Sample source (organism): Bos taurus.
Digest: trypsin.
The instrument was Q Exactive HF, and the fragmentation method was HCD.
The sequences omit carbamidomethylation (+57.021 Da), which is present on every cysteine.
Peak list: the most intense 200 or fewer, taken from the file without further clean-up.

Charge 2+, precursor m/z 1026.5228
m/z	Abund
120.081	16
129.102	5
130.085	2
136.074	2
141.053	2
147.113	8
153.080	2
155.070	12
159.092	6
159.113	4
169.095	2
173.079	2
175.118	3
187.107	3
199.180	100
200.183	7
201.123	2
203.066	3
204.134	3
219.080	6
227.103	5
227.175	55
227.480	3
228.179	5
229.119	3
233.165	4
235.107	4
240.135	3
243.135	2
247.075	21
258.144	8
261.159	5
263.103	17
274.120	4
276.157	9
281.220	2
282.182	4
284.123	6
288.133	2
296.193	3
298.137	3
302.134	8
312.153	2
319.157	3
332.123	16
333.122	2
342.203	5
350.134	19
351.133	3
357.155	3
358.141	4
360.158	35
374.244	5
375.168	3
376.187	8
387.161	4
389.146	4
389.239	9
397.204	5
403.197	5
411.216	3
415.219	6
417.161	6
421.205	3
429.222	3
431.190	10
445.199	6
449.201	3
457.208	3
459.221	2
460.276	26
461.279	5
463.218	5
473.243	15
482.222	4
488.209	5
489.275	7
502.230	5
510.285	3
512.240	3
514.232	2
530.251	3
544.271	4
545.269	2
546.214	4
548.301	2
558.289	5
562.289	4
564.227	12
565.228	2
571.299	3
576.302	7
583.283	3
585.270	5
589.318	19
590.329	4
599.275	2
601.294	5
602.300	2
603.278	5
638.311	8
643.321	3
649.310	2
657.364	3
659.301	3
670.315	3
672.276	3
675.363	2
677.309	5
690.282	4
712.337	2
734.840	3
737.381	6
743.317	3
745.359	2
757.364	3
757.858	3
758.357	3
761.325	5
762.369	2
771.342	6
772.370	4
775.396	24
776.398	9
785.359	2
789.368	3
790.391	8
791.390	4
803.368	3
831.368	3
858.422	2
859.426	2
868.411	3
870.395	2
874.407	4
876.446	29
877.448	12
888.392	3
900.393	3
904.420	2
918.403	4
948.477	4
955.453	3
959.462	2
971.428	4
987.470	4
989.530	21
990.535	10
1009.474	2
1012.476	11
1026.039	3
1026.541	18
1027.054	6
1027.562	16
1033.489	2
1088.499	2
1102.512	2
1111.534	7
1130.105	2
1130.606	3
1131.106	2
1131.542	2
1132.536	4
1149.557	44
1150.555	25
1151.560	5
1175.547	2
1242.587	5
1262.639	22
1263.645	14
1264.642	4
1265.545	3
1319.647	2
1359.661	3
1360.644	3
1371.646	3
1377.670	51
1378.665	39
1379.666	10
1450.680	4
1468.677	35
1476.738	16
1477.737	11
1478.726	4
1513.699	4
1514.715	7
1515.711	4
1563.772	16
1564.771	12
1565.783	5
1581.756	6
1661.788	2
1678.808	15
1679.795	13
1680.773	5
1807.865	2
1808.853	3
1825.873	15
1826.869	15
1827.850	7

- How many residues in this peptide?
  Residue count: 17.

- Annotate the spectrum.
  imm F 120.081, y1-H2O 129.102, y1-NH3 130.085, y1 147.113, imm W 159.092, int(SV-CO) 159.113, int(SV-H2O) 169.095, int(SV) 187.107, a2 199.180, a2 isotope 200.183, int(DL-CO) 201.123, int(DS) 203.066, b2 227.175, b2 isotope 228.179, int(DL) 229.119, int(IF-CO) 233.165, int(FD-CO) 235.107, int(LE) 243.135, y2-H2O 258.144, int(IF) 261.159, int(FD) 263.103, int(LC) 274.120, y2 276.157, int(DSV-H2O) 284.123, int(TW) 288.133, int(DSV) 302.134, int(FDS-H2O) 332.123, int(FDS) 350.134, b3 374.244, int(CLT) 375.168, int(IFD) 376.187, int(DLC) 389.146, y3 389.239, int(SVDL) 415.219, int(DSVD) 417.161, int(FDSV) 449.201, y4 460.276, y4 isotope 461.279, int(IFDS) 463.218, int(TWEA) 488.209, b4 489.275, int(DLCL) 502.230, b5-H2O 558.289, b5 576.302, y5 589.318, b6-H2O 657.364, y6 775.396, y6 isotope 776.398, b7 790.391, b7 isotope 791.390, y7 876.446, y7 isotope 877.448, y8 989.530, y8 isotope 990.535, y9-H2O 1131.542, y9-NH3 1132.536, y9 1149.557, y9 isotope 1150.555, y9 2nd isotope 1151.560, y10 1262.639, y10 isotope 1263.645, y10 2nd isotope 1264.642, y11-H2O 1359.661, y11-NH3 1360.644, y11 1377.670, y11 isotope 1378.665, y11 2nd isotope 1379.666, y12 1476.738, y12 isotope 1477.737, y13 1563.772, y13 isotope 1564.771, y13 2nd isotope 1565.783, y14 1678.808, y15-H2O 1807.865, y15-H2O isotope 1808.853, y15 1825.873, y15 isotope 1826.869

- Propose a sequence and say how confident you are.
  1. LIFDSVDLCLTWEALEK (confidence 99%)

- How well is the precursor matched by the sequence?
  Against the calculated m/z of 1026.5215, the error is +1.2 ppm.

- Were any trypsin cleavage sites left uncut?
  No missed cleavages.